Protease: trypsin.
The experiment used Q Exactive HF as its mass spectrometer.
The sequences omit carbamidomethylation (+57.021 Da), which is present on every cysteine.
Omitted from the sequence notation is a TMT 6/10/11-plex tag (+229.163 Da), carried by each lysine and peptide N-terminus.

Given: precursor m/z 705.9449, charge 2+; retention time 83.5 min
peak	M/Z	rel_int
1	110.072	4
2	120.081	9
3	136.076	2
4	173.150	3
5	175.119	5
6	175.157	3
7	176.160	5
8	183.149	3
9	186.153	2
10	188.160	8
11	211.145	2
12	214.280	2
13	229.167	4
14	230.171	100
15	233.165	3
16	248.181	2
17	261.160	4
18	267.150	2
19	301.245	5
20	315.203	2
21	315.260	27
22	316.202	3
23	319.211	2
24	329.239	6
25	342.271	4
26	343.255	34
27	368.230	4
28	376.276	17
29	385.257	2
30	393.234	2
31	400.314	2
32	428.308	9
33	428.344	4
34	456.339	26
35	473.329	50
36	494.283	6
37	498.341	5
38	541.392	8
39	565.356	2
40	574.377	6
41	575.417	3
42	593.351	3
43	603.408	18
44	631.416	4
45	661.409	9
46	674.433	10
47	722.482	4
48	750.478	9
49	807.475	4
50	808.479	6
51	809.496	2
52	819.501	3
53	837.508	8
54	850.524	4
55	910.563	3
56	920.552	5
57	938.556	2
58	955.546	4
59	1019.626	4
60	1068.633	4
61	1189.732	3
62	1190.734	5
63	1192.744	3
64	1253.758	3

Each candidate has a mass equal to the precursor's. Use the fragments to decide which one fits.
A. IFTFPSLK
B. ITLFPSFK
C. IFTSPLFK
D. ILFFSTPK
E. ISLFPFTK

D, which is ILFFSTPK. The b and y ions that match come to 3 for A, 3 for B, 3 for C, 13 for D and 3 for E.

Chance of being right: 0.99
Labelled peaks:
| m/z | ion |
|---|---|
| 120.081 | F immonium |
| 230.171 | whole tag |
| 233.165 | int. LF-CO |
| 261.160 | int. LF |
| 315.260 | a1 |
| 343.255 | b1 |
| 376.276 | y1 |
| 428.344 | a2 |
| 456.339 | b2 |
| 473.329 | y2 |
| 574.377 | y3 |
| 575.417 | a3 |
| 603.408 | b3 |
| 661.409 | y4 |
| 722.482 | a4 |
| 750.478 | b4 |
| 808.479 | y5 |
| 819.501 | b5-H2O |
| 837.508 | b5 |
| 910.563 | a6 |
| 920.552 | b6-H2O |
| 938.556 | b6 |
| 955.546 | y6 |
| 1068.633 | y7 |